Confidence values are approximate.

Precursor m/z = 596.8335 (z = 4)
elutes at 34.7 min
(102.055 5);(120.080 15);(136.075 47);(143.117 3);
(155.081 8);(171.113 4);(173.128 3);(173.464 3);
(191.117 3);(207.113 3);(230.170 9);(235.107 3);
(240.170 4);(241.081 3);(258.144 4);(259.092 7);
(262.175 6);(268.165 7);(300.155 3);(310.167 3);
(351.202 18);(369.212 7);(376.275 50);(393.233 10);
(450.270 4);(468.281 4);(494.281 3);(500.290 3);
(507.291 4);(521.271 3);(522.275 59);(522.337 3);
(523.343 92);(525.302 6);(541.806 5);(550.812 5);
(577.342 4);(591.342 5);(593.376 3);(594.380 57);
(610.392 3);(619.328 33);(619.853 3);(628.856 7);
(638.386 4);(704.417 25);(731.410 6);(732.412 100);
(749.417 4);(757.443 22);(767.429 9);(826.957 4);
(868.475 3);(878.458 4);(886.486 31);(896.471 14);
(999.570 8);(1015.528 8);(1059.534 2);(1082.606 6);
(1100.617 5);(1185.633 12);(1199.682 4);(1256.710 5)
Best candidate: (tmt)-YEPLPGLTVGLEEYAFK(tmt)
Conf.: 0.99
Modified residues: a TMT 6/10/11-plex tag on the N-terminus and a TMT 6/10/11-plex tag on K17 | Monoisotopic mass: 2383.3081 Da | Matched intensity: 84% | Bond coverage: 14 of 16 | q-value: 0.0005 | Stretches of unproven order: P5-G6
Peak identities: {"immonium E": 102.055, "immonium F": 120.080, "immonium Y": 136.075, "int GL-CO": 143.117, "int PG": 155.081, "int GL": 171.113, "int YA-CO": 207.113, "cleaved tag": 230.170, "int YA": 235.107, "int EE-H2O": 241.081, "int TVG": 258.144, "int EE": 259.092, "y2++": 262.175, "int LPG": 268.165, "int GLE": 300.155, "int PGLT": 369.212, "y1": 376.275, "b1": 393.233, "int PGLTV": 468.281, "a2": 494.281, "b2": 522.275, "y2": 523.343, "int PGLTVG": 525.302, "y3": 594.380, "b3": 619.328, "a4": 704.417, "b4": 732.412, "y4": 757.443, "y13++": 826.957, "b6-H2O": 868.475, "b6": 886.486, "b7": 999.570, "y6": 1015.528, "b8-H2O": 1082.606, "b8": 1100.617, "y8": 1185.633, "b9": 1199.682, "b10": 1256.710}

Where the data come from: Source organism: Thermochaetoides thermophila. Sample details: strain: CGMCC 3.17990; material: mycelium; medium: CCM medium; time: 3 days growth; temperature: 30, 50 and 55 °C mixed in one TMT set; fraction: 5. Protein cleavage by trypsin. Run on Q Exactive Plus, fragmented with HCD.